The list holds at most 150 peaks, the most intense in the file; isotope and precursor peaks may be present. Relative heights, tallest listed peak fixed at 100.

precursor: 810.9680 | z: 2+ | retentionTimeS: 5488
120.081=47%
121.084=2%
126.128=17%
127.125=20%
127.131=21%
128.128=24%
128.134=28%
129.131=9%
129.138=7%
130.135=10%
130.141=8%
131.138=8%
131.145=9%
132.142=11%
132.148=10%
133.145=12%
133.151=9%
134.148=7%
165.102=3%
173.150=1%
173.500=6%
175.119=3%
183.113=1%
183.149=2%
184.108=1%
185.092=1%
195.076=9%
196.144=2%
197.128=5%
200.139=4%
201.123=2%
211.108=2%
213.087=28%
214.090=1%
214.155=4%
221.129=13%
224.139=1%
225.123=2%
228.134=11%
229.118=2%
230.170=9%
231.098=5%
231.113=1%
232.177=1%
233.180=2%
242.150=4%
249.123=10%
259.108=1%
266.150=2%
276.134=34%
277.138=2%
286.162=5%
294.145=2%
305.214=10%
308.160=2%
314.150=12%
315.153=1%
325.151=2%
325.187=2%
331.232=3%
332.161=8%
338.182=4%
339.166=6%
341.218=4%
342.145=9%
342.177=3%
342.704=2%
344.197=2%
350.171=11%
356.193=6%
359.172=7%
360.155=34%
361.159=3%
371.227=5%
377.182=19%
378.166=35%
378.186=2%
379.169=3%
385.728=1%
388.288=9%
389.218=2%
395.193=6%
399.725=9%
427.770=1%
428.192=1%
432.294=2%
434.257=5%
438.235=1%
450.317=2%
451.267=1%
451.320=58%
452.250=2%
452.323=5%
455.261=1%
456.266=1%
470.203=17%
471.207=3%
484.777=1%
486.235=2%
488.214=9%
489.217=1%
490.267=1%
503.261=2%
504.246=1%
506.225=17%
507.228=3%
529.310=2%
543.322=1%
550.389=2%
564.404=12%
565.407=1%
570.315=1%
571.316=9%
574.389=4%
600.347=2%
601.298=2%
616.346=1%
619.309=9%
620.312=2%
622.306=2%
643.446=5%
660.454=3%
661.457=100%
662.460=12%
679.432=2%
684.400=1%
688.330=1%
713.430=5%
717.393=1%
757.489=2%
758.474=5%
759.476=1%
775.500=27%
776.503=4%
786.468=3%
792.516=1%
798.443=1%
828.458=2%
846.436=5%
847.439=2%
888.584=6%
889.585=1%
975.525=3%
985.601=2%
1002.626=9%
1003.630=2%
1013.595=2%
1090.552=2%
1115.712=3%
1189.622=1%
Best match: [+42.0106]-STFQINLNPLK[+304.2071] (almost certain, 99%)
Modifications: acetylation on the N-terminus and a TMTpro tag on K11; Chemical formula: C68[13C]7H122N16[15N]2O21; Calculated mass: 1619.9207 Da; Intensity explained: 78%; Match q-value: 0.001; Measured neutral mass: 1619.921 Da; Order not shown by the fragments: S1-T2
Assignments:
mz,ion
451.320,y1
564.404,y2
661.457,y3
775.500,y4
888.584,y5
1002.626,y6
1115.712,y7
231.098,b2
378.166,b3
506.225,b4
619.309,b5
846.436,b7
643.446,y3-18
757.489,y4-18
758.474,y4-17
985.601,y6-17
213.087,b2-18
360.155,b3-18
488.214,b4-18
601.298,b5-18
350.171,a3
200.139,int(IN-28)
214.155,int(QI-28)
221.129,int(TF-28)
228.134,int(IN)
231.113,int(TF-18)
242.150,int(QI)
249.123,int(TF)
276.134,int(FQ)
325.187,int(LNP)
341.218,int(INL)
342.177,int(NLN)
356.193,int(QIN)
359.172,int(TFQ-18)
377.182,int(TFQ)
389.218,int(FQI)
455.261,int(INLN)
490.267,int(TFQI)
503.261,int(FQIN)
120.081,Imm-F
305.214,whole tag
126.128,reporter ion
127.125,reporter ion
127.131,reporter ion
128.128,reporter ion
128.134,reporter ion
129.131,reporter ion
129.138,reporter ion
130.135,reporter ion
130.141,reporter ion
131.138,reporter ion
131.145,reporter ion
132.142,reporter ion
132.148,reporter ion
133.145,reporter ion
133.151,reporter ion
134.148,reporter ion
121.084,Imm-F M+1
214.090,b2-18 M+1
277.138,int(FQ) M+1
361.159,b3-18 M+1
378.186,int(TFQ) M+1
379.169,b3 M+1
452.323,y1 M+1
489.217,b4-18 M+1
507.228,b4 M+1
565.407,y2 M+1
620.312,b5 M+1
662.460,y3 M+1
759.476,y4-17 M+1
776.503,y4 M+1
847.439,b7 M+1
889.585,y5 M+1
1003.630,y6 M+1
Likely interfering peptide: [+304.2071]-EHINLGC[+57.0215]DVDFDIAGPSIR/3 at m/z 811.41, with y1 175.119, y5 529.310, b2 571.316, y6 600.347, b3 684.400, y7 713.430, b4 798.443, y8 828.458, y9 975.525, y10 1090.552, y11 1189.622

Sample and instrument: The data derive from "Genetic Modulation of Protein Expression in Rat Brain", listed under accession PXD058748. The sample under study is from Rattus norvegicus. Sample details: material: whole brain. Proteolytic enzyme: trypsin. Mass spectrometer: Orbitrap Fusion. Fragmentation method: HCD.